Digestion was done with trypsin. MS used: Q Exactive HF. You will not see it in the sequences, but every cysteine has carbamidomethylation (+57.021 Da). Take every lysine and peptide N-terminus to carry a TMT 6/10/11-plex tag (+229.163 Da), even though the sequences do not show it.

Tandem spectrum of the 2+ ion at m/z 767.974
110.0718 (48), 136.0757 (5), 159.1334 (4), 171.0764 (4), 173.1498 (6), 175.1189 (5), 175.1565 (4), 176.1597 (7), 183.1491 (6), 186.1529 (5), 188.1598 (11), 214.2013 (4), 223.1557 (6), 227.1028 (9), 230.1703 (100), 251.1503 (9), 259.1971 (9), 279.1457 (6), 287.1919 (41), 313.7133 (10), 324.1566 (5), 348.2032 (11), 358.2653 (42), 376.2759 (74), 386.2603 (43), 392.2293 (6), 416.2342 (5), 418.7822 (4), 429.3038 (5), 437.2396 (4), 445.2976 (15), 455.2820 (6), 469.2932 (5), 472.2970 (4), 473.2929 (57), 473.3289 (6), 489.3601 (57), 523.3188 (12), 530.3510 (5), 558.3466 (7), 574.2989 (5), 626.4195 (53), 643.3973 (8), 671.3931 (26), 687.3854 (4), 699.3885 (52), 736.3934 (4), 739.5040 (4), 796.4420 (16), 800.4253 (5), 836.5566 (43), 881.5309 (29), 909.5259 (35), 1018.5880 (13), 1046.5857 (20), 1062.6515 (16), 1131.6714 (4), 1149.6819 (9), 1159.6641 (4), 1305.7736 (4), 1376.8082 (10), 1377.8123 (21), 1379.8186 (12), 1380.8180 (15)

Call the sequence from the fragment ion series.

Precursor: m/z 767.974; charge: 2+; neutral mass: 1533.933 Da.

With water plus a proton (19.018) as the starting point, the y ladder from the C-terminus reads:
y1 376.2759: +357.2581 = K(+229.16)
y2 489.3601: +113.0842 = L/I
y3 626.4195: +137.0594 = H
y4 739.5040: +113.0845 = L/I
y5 836.5566: +97.0526 = P
y7 1062.6515: +226.0949 = possibly E + P (order not shown)
y8 1149.6819: +87.0304 = S
From the last y ion to the whole peptide (MH+): 385.26 = possibly R, or G + V, after taking off the terminal +229.16 (order not shown)

We read the b series from the N-terminus, starting from a proton (1.007):
b1 287.1919: +286.1846 = G with the terminal +229.16
b2 386.2603: +99.0684 = V
b3 473.2929: +87.0326 = S
b5 699.3885: +226.0956 = possibly E + P (order not shown)
b6 796.4420: +97.0535 = P
b7 909.5259: +113.0839 = L/I
b8 1046.5857: +137.0598 = H
b9 1159.6641: +113.0784 = L/I
Difference between MH+ less water and the last b ion: 357.27 = K(+229.16)

Partial sequence: GVS[gap 226.0956]PLHLK. Mass does not tell L from I, so L stands for either.

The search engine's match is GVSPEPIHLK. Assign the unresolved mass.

Gap 226.0956 -> PE (226.095)
Whole peptide: calculated 1533.928 Da, measured 1533.933.

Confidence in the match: 0.99
Matched peaks: 110.0718 is immonium H, 223.1557 is internal IH-CO, 227.1028 is internal PE, 230.1703 is cleaved tag, 251.1503 is internal IH, 259.1971 is a1+, 287.1919 is b1+, 324.1566 is internal PEP, 348.2032 is internal PIH, 358.2653 is a2+, 376.2759 is y1+, 386.2603 is b2+, 418.7822 is y5++, 437.2396 is internal PEPI, 445.2976 is a3+, 455.2820 is b3-H2O+, 473.2929 is b3+, 489.3601 is y2+, 523.3188 is y7-NH3++, 574.2989 is internal PEPIH, 626.4195 is y3+, 671.3931 is a5+, 687.3854 is internal PEPIHL, 699.3885 is b5+, 739.5040 is y4+, 796.4420 is b6+, 836.5566 is y5+, 881.5309 is a7+, 909.5259 is b7+, 1018.5880 is a8+, 1046.5857 is b8+, 1062.6515 is y7+, 1131.6714 is y8-H2O+, 1149.6819 is y8+, 1159.6641 is b9+